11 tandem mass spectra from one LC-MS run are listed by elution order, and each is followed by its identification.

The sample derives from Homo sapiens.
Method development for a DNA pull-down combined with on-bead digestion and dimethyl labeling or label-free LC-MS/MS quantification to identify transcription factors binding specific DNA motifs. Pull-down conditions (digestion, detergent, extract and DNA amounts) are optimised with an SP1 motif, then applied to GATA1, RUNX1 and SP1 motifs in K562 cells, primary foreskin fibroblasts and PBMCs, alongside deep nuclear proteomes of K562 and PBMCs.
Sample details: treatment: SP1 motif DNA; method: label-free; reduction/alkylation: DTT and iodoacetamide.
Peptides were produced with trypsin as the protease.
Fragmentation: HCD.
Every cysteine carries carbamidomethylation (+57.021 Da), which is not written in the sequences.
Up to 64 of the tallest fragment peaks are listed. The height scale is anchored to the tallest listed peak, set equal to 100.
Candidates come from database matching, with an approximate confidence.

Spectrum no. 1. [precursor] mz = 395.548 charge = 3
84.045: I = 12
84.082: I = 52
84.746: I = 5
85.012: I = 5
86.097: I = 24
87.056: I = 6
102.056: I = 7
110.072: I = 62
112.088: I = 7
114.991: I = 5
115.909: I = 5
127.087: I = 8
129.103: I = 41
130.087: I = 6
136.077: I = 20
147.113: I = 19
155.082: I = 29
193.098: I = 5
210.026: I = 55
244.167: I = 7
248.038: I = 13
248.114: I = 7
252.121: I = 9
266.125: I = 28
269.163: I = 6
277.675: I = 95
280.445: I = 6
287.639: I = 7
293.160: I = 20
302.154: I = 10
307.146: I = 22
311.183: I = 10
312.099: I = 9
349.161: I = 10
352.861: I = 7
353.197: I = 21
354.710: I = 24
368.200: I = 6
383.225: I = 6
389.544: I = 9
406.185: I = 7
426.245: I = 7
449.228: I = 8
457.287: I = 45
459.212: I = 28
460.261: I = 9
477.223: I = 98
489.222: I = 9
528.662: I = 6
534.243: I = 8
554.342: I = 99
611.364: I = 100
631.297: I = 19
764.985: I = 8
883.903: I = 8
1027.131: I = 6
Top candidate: AGHGPGPGPGRPK
Match probability: 0.99
Backbone bonds with an ion: 9 of 12
Species: Homo sapiens
Fragment assignments: 147.11 is y(1); 244.17 is y(2); 457.29 is y(4); 554.34 is y(5); 277.68 is y(5)++; 611.36 is y(6); 354.71 is y(7)++; 383.23 is y(8)++; 460.26 is y(10)++; 352.86 is y(11)+++; 266.13 is b(3); 477.22 is b(6); 287.64 is b(7)++; 631.30 is b(8); 129.10 is y(1)-H2O; 130.09 is y(1)-NH3; 269.16 is y(5)-NH3++; 248.11 is b(3)-H2O; 459.21 is b(6)-H2O; 307.15 is b(8)-H2O++; 449.23 is a(6); 389.54 is precursor-H2O+++; 127.09 is GP-CO internal; 155.08 is GP internal; 311.18 is PGR internal; 349.16 is GHGP internal; 84.08 is imm(K-NH3); 110.07 is imm(H); 112.09 is imm(R-NH3)

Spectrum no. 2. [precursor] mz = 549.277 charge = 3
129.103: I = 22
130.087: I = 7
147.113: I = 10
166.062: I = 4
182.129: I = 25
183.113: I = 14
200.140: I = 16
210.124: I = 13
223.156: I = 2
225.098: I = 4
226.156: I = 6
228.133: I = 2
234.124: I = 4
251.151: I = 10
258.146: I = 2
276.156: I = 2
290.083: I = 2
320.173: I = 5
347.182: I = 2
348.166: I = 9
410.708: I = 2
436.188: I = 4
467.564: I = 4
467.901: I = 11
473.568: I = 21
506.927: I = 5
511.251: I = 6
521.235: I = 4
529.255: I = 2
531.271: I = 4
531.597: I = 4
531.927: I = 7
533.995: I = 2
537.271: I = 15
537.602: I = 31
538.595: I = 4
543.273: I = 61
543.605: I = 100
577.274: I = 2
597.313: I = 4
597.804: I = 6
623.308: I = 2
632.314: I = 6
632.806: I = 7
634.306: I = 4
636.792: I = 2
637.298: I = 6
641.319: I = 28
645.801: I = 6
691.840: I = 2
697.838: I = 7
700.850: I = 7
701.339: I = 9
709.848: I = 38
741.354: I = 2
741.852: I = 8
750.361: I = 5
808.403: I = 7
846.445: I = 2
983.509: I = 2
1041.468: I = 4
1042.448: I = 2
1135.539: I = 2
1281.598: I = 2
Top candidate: QVHSTERPFKCEK
Match probability: 0.99
Backbone bonds with an ion: 7 of 12
Species: Homo sapiens
Fragment assignments: 147.11 is y(1); 276.16 is y(2); 436.19 is y(3); 808.40 is y(6); 597.80 is y(9)++; 641.32 is y(10)++; 709.85 is y(11)++; 473.57 is y(11)+++; 228.13 is b(2); 750.36 is b(12)++; 129.10 is y(1)-H2O; 130.09 is y(1)-NH3; 258.15 is y(2)-H2O; 632.31 is y(10)-H2O++; 632.81 is y(10)-NH3++; 700.85 is y(11)-H2O++; 701.34 is y(11)-NH3++; 210.12 is b(2)-H2O; 347.18 is b(3)-H2O; 348.17 is b(3)-NH3; 410.71 is b(7)-H2O++; 597.31 is b(10)-NH3++; 741.35 is b(12)-H2O++; 741.85 is b(12)-NH3++; 200.14 is a(2); 543.27 is precursor-H2O+++; 543.61 is precursor-NH3+++; 225.10 is HS internal; 290.08 is CE internal

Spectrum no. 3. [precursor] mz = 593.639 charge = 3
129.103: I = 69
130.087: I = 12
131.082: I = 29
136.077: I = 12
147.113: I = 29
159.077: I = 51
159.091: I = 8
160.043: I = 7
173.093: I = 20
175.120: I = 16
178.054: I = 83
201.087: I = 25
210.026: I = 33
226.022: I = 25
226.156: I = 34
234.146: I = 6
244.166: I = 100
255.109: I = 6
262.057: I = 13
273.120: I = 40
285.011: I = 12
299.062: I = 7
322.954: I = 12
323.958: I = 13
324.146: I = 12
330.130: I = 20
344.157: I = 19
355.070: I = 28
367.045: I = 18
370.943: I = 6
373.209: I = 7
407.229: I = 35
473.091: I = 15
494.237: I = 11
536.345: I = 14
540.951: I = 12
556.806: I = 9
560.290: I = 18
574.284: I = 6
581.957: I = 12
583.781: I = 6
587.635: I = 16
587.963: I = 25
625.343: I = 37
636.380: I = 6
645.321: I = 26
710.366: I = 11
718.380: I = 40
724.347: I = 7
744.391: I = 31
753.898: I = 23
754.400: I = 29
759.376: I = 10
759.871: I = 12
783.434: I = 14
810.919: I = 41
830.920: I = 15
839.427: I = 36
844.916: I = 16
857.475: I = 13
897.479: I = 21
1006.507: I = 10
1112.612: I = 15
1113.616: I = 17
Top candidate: TGNAWHSKNFTKYPK
Match probability: 0.99
Backbone bonds with an ion: 12 of 14
Species: Homo sapiens
Fragment assignments: 147.11 is y(1); 244.17 is y(2); 407.23 is y(3); 636.38 is y(5); 783.43 is y(6); 897.48 is y(7); 1112.61 is y(9); 556.81 is y(9)++; 625.34 is y(10)++; 718.38 is y(11)++; 753.90 is y(12)++; 810.92 is y(13)++; 540.95 is y(13)+++; 839.43 is y(14)++; 159.08 is b(2); 273.12 is b(3); 344.16 is b(4); 129.10 is y(1)-H2O; 130.09 is y(1)-NH3; 226.16 is y(2)-H2O; 830.92 is y(14)-NH3++; 255.11 is b(3)-H2O; 759.38 is b(13)-H2O++; 131.08 is a(2); 587.64 is precursor-H2O+++; 587.96 is precursor-NH3+++; 324.15 is WH internal; 136.08 is imm(Y); 159.09 is imm(W); 754.40 is y(12)++ isotope; 759.87 is b(13)-H2O++ isotope; 1113.62 is y(9) isotope

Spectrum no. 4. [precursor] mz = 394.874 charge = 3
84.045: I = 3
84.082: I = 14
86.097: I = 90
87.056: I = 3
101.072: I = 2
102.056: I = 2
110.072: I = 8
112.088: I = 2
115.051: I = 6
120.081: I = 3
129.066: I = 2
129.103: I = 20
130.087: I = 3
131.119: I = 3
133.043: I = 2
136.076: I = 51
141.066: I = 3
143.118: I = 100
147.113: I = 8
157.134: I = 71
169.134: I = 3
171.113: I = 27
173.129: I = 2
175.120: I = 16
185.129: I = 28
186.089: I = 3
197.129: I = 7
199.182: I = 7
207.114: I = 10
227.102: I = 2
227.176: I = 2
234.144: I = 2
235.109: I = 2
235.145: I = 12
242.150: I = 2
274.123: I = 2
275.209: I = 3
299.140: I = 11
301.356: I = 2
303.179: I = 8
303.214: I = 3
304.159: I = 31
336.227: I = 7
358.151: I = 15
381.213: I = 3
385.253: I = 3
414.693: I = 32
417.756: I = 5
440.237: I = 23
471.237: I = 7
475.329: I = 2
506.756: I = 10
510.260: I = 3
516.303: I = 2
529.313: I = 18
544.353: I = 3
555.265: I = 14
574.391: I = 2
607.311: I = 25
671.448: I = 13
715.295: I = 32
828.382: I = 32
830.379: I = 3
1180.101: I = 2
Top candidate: AVAILCN(deam)HQR
Match probability: 0.99
Backbone bonds with an ion: 8 of 9
Species: Homo sapiens
Fragment assignments: 175.12 is y(1); 303.18 is y(2); 440.24 is y(3); 555.27 is y(4); 715.30 is y(5); 358.15 is y(5)++; 828.38 is y(6); 414.69 is y(6)++; 471.24 is y(7)++; 506.76 is y(8)++; 171.11 is b(2); 242.15 is b(3); 143.12 is a(2); 157.13 is AI-CO internal; 185.13 is AI internal; 199.18 is IL-CO internal; 227.18 is IL internal; 274.12 is LC internal; 84.05 is imm(Q-NH3); 86.10 is imm(L/I); 101.07 is imm(Q); 110.07 is imm(H); 112.09 is imm(R-NH3); 133.04 is imm(C(cam))

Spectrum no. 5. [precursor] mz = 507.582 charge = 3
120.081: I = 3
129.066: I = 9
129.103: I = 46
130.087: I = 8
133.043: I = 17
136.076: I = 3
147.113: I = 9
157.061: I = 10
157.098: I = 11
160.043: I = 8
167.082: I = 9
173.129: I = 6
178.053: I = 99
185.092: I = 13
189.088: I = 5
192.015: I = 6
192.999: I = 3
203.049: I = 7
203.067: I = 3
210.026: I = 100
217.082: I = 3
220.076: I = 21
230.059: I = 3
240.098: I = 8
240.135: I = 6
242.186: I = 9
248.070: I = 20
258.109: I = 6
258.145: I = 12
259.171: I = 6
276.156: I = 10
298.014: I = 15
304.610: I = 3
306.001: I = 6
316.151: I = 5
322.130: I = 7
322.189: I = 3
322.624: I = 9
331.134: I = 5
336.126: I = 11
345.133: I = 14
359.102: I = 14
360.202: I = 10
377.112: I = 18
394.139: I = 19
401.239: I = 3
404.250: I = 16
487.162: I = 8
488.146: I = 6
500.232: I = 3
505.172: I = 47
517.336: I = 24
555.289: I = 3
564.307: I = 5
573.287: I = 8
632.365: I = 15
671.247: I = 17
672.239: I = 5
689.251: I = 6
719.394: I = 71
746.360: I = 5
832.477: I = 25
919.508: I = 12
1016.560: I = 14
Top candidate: CSEQPSISDIKEK
Match probability: 0.99
Backbone bonds with an ion: 11 of 12
Species: Homo sapiens
Fragment assignments: 147.11 is y(1); 276.16 is y(2); 404.25 is y(3); 517.34 is y(4); 259.17 is y(4)++; 632.37 is y(5); 719.39 is y(6); 360.20 is y(6)++; 832.48 is y(7); 919.51 is y(8); 1016.56 is y(9); 248.07 is b(2); 377.11 is b(3); 505.17 is b(4); 689.25 is b(6); 129.10 is y(1)-H2O; 130.09 is y(1)-NH3; 258.15 is y(2)-H2O; 564.31 is y(10)-NH3++; 230.06 is b(2)-H2O; 359.10 is b(3)-H2O; 487.16 is b(4)-H2O; 488.15 is b(4)-NH3; 671.25 is b(6)-H2O; 133.04 is a(1); 220.08 is a(2); 157.10 is PS-CO internal; 167.08 is PS-H2O internal; 185.09 is PS internal; 189.09 is SE-CO internal; 203.07 is SD internal; 217.08 is SE internal; 240.10 is EQ-H2O internal; 242.19 is IK internal; 258.11 is EQ internal; 316.15 is ISD internal; 500.23 is PSISD internal

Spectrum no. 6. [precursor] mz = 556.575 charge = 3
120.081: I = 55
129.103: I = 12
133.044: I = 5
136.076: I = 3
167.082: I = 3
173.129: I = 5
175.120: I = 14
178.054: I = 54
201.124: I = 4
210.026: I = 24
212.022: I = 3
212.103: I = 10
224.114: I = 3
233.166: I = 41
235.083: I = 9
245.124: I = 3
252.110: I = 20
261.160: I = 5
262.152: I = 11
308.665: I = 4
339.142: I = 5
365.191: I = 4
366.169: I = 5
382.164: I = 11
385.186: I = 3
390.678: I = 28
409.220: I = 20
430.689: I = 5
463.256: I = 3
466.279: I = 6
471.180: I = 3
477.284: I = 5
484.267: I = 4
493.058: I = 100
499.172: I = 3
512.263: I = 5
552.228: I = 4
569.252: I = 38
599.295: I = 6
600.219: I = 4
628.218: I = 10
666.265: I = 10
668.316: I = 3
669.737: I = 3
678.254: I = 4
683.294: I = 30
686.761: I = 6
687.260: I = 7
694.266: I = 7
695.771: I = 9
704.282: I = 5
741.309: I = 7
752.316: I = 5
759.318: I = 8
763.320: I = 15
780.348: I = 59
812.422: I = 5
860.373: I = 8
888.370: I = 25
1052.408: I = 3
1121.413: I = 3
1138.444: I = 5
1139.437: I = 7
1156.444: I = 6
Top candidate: FINHSCEPNCFSR
Match probability: 0.99
Backbone bonds with an ion: 9 of 12
Species: Homo sapiens
Fragment assignments: 175.12 is y(1); 262.15 is y(2); 409.22 is y(3); 569.25 is y(4); 683.29 is y(5); 780.35 is y(6); 390.68 is y(6)++; 1156.44 is y(9); 704.28 is y(11)++; 261.16 is b(2); 512.26 is b(4); 599.30 is b(5); 888.37 is b(7); 245.12 is y(2)-NH3; 552.23 is y(4)-NH3; 666.27 is y(5)-NH3; 763.32 is y(6)-NH3; 382.16 is y(6)-NH3++; 1138.44 is y(9)-H2O; 1139.44 is y(9)-NH3; 695.77 is y(11)-NH3++; 752.32 is y(12)-NH3++; 741.31 is b(6)-H2O; 233.17 is a(2); 484.27 is a(4); 860.37 is a(7); 212.10 is PN internal; 224.11 is NH-CO internal; 252.11 is NH internal; 339.14 is NHS internal; 365.19 is INH internal; 499.17 is NHSC internal; 120.08 is imm(F); 133.04 is imm(C(cam))

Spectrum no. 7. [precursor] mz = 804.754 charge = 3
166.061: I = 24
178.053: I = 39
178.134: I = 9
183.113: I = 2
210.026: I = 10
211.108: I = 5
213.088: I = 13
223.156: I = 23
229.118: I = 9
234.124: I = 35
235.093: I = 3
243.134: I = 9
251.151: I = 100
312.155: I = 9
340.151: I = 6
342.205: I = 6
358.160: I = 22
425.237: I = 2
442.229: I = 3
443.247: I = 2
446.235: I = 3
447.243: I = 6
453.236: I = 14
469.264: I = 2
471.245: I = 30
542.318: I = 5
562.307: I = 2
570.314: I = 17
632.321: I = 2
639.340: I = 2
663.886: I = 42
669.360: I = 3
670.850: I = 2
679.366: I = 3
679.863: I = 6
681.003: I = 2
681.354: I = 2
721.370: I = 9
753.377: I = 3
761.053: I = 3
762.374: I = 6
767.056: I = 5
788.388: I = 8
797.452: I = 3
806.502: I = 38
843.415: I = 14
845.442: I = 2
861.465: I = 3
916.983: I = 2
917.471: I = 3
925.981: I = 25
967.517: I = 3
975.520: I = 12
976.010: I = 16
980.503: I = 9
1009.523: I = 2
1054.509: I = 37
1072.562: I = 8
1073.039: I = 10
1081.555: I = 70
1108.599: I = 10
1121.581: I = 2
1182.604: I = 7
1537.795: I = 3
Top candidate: LHPDVPTDKNLKPNPNWNQGK
Match probability: 0.90
Backbone bonds with an ion: 10 of 20
Species: Homo sapiens
Fragment assignments: 446.24 is y(4); 632.32 is y(5); 843.42 is y(7); 1054.51 is y(9); 1182.60 is y(10); 1537.80 is y(13); 925.98 is y(16)++; 975.52 is y(17)++; 1081.56 is y(19)++; 721.37 is y(19)+++; 767.06 is y(20)+++; 251.15 is b(2); 562.31 is b(5); 679.86 is b(12)++; 916.98 is y(16)-H2O++; 917.47 is y(16)-NH3++; 1072.56 is y(19)-H2O++; 1073.04 is y(19)-NH3++; 223.16 is a(2); 213.09 is PD internal; 312.16 is PDV internal; 442.23 is PTDK internal; 669.36 is PTDKNL internal

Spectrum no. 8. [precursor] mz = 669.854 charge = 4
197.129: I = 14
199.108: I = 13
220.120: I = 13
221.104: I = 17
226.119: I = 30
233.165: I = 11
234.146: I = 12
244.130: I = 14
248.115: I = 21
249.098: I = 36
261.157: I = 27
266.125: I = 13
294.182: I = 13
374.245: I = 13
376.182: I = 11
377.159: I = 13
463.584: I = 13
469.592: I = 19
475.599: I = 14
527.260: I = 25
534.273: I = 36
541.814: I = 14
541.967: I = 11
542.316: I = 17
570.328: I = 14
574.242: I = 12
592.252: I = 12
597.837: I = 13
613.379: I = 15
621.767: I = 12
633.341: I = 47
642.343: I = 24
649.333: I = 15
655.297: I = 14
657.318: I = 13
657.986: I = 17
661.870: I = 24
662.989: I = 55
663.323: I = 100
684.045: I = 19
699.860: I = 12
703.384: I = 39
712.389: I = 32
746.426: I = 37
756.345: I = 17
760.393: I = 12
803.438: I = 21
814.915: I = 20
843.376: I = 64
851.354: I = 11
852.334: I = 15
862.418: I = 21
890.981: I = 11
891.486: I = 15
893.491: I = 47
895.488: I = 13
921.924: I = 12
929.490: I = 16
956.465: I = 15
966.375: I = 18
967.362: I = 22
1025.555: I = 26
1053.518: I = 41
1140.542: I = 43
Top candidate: RSLKQPLEQNQTISPLSTYEESK
Match probability: 0.99
Backbone bonds with an ion: 11 of 22
Species: Homo sapiens
Fragment assignments: 234.15 is y(2); 655.30 is y(5); 756.35 is y(6); 843.38 is y(7); 956.47 is y(8); 1053.52 is y(9); 527.26 is y(9)++; 1140.54 is y(10); 613.38 is b(5); 597.84 is b(10)++; 661.87 is b(11)++; 712.39 is b(12)++; 541.97 is b(14)+++; 703.38 is b(12)-H2O++; 803.44 is b(14)-H2O++
Probable co-eluting peptide: QHQNTMEDKFIVCLNK [z=3] - 261.16 is y(2); 266.13 is b(2); 534.27 is y(4); 633.34 is y(5); 746.43 is y(6); 893.49 is y(7)

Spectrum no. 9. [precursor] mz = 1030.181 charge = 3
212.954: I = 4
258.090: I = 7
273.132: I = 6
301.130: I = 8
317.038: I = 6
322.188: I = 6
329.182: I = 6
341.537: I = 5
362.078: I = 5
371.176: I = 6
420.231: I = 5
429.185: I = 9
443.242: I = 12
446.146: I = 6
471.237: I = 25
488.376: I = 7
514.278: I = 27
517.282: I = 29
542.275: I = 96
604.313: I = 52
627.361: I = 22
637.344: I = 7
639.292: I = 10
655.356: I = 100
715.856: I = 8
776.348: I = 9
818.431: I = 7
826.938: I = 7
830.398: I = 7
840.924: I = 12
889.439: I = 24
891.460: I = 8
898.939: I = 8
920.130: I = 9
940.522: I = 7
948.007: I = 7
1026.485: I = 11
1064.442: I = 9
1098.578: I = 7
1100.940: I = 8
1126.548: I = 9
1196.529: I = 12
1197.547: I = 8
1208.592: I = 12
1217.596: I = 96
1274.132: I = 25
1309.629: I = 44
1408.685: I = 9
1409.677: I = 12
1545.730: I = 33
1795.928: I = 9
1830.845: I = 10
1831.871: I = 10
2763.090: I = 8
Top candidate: LGYHAIPSMSHVHLHVISQDFDSPCLK
Match probability: 0.90
Backbone bonds with an ion: 11 of 26
Species: Homo sapiens
Fragment assignments: 420.23 is y(3); 517.28 is y(4); 604.31 is y(5); 1196.53 is y(10); 1309.63 is y(11); 1408.69 is y(12); 1545.73 is y(13); 1217.60 is y(21)++; 1274.13 is y(22)++; 471.24 is b(4); 542.28 is b(5); 655.36 is b(6); 715.86 is b(13)++; 840.92 is b(15)++; 889.44 is y(15)-H2O++; 1208.59 is y(21)-H2O++; 637.34 is b(6)-H2O; 443.24 is a(4); 514.28 is a(5); 627.36 is a(6); 258.09 is PC internal; 301.13 is YH internal; 322.19 is HAI internal; 329.18 is ISQ internal; 371.18 is PCL internal; 639.29 is PSMSHV internal; 1409.68 is y(12) isotope

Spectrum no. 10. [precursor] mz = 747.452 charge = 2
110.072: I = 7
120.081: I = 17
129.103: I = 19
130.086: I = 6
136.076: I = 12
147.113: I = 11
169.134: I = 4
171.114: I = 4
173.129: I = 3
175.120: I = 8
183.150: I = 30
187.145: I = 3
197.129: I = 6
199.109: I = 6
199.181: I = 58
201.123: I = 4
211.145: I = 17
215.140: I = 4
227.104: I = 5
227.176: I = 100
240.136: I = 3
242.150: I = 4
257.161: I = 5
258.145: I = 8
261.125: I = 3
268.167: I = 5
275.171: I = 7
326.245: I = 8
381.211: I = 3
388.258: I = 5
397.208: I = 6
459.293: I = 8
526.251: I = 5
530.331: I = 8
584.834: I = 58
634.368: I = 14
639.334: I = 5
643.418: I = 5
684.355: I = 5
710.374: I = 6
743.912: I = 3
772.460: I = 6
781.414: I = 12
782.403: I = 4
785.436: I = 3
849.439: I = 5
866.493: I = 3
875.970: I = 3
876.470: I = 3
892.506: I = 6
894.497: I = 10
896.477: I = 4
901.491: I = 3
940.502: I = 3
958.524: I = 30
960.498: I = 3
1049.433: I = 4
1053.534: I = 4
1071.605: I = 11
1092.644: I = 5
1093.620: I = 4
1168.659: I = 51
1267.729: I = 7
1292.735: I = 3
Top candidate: LIVPLGEELAAIQK
Match probability: 0.99
Backbone bonds with an ion: 11 of 13
Species: Homo sapiens
Fragment assignments: 147.11 is y(1); 275.17 is y(2); 388.26 is y(3); 459.29 is y(4); 530.33 is y(5); 643.42 is y(6); 772.46 is y(7); 958.52 is y(9); 1071.61 is y(10); 1168.66 is y(11); 584.83 is y(11)++; 1267.73 is y(12); 634.37 is y(12)++; 227.18 is b(2); 326.25 is b(3); 129.10 is y(1)-H2O; 130.09 is y(1)-NH3; 257.16 is y(2)-H2O; 258.15 is y(2)-NH3; 199.18 is a(2); 169.13 is VP-CO internal; 171.11 is LG internal; 183.15 is PL-CO internal; 197.13 is VP internal; 211.15 is PL internal; 242.15 is IQ internal; 268.17 is PLG internal; 397.21 is PLGE internal; 526.25 is PLGEE internal; 639.33 is PLGEEL internal

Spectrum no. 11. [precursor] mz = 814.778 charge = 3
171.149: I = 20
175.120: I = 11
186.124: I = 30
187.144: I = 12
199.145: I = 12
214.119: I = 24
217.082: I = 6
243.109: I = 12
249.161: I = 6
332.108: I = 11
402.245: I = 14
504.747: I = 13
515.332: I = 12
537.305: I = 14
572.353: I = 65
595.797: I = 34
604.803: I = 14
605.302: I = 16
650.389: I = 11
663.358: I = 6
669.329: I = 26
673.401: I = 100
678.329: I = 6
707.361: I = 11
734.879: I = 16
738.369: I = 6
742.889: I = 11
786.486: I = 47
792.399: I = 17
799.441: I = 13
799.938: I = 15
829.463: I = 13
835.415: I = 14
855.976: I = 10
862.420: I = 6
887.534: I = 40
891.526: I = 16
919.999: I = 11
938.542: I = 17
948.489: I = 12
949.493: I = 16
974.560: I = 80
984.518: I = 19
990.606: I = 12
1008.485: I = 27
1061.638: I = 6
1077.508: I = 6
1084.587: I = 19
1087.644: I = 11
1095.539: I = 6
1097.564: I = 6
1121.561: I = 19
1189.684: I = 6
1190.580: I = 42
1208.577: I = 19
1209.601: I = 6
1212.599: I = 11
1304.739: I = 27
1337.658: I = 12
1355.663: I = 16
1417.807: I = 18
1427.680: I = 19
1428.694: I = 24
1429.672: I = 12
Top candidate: NQLGHLESELSFLSTLTGINIR
Match probability: 0.90
Backbone bonds with an ion: 15 of 21
Species: Homo sapiens
Fragment assignments: 175.12 is y(1); 402.25 is y(3); 515.33 is y(4); 572.35 is y(5); 673.40 is y(6); 786.49 is y(7); 887.53 is y(8); 974.56 is y(9); 1087.64 is y(10); 243.11 is b(2); 663.36 is b(6); 792.40 is b(7); 1008.49 is b(9); 504.75 is b(9)++; 1121.56 is b(10); 1208.58 is b(11); 604.80 is b(11)++; 1355.66 is b(12); 678.33 is b(12)++; 734.88 is b(13)++; 1304.74 is y(12)-NH3; 1417.81 is y(13)-NH3; 862.42 is b(8)-NH3; 1190.58 is b(11)-H2O; 595.80 is b(11)-H2O++; 1337.66 is b(12)-H2O; 669.33 is b(12)-H2O++; 217.08 is ES internal; 605.30 is b(11)++ isotope